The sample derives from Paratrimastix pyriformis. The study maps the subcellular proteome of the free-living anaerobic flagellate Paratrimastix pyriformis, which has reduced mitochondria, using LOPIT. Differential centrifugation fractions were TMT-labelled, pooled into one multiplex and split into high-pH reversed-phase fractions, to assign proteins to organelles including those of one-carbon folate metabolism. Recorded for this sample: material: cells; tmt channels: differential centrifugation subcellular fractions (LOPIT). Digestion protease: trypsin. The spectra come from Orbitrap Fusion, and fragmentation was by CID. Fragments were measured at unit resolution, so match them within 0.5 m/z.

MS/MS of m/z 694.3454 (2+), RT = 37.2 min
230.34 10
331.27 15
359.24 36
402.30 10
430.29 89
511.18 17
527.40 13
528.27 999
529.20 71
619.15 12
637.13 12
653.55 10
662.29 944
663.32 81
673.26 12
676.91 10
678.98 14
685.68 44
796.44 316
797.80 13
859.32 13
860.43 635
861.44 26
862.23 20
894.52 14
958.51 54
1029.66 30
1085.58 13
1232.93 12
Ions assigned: 528.27 y4; 958.51 y8; 1029.66 y9; 359.24 b1; 430.29 b2; 527.40 b3; 860.43 b6; 1085.58 b8; 331.27 a1; 402.30 a2; 529.20 y4 13C
Putative peptide: (tmt)-EAPAM(ox)DPQQR (secure)
Calculated mass: 1386.6765 Da; Error: -0.1 ppm; Bond coverage: 5 of 9; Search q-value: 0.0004; Observed mass: 1386.676 Da